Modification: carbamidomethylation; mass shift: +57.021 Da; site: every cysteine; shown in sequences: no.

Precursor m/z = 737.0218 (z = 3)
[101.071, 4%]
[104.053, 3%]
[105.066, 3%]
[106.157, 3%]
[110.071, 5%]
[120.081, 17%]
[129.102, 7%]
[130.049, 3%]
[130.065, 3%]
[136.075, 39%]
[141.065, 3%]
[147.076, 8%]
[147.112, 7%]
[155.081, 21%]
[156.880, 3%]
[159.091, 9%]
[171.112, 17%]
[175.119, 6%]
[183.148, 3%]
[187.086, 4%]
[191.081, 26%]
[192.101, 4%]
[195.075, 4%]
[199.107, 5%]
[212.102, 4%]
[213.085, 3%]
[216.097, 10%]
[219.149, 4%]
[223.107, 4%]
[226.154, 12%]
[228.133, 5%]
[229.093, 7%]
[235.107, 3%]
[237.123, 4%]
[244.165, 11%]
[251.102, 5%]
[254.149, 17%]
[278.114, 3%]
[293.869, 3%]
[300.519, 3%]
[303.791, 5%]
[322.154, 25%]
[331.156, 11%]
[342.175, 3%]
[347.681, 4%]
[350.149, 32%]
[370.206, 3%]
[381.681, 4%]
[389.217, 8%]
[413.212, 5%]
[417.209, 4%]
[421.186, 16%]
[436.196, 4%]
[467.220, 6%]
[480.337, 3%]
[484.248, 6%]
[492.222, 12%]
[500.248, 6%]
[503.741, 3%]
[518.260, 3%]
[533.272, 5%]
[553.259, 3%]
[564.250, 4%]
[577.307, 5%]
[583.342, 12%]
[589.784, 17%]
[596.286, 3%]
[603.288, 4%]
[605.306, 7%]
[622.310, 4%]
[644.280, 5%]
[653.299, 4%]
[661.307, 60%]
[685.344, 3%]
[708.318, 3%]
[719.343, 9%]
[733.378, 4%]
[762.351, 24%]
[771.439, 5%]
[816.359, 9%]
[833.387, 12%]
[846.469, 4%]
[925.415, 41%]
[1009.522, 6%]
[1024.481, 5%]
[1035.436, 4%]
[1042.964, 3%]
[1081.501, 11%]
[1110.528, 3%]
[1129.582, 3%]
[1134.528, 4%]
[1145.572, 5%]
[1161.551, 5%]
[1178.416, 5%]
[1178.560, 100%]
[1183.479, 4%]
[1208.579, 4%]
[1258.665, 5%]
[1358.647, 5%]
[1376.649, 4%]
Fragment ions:
  175.12 y1
  436.20 y3
  564.25 y4
  661.31 y5
  331.16 y5^2
  762.35 y6
  381.68 y6^2
  925.42 y7
  1024.48 y8
  1081.50 y9
  1178.56 y10
  589.78 y10^2
  1376.65 y12
  350.15 b2
  421.19 b3
  492.22 b4
  605.31 b5
  719.34 b6
  833.39 b7
  644.28 y5-NH3
  503.74 y8-H2O^2
  1358.65 y12-H2O
  816.36 b7-NH3
  1110.53 b10-H2O
  322.15 a2
  577.31 a5
  155.08 int(PG)
  171.11 int(PT-CO)
  199.11 int(PT)
  212.10 int(NP)
  228.13 int(IN)
  229.09 int(NN)
  254.15 int(PGV)
  342.18 int(INN)
  370.21 int(AAIN)
  413.21 int(AINN)
  417.21 int(PGVY)
  518.26 int(PGVYT)
  101.07 imm. Q
  136.08 imm. Y
  159.09 imm. W
Hits: {"YWAAINNPTPGVYTPQCTR": "99%"}
Error: +0.6 ppm
From protein: Uncharacterized protein LOC116307005 (LOC116307005, A0A6P8J4T9)
Residues: 914-932
Order not fixed by the main ion series: Y1-W2, P8-T9, C17-T18

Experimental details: Sample organism: Actinia fragacea. Sample conditions: material: nematocysts; extract: SDT buffer protein extract, trypsin digest. Enzyme: trypsin. Data acquired on Q Exactive HF.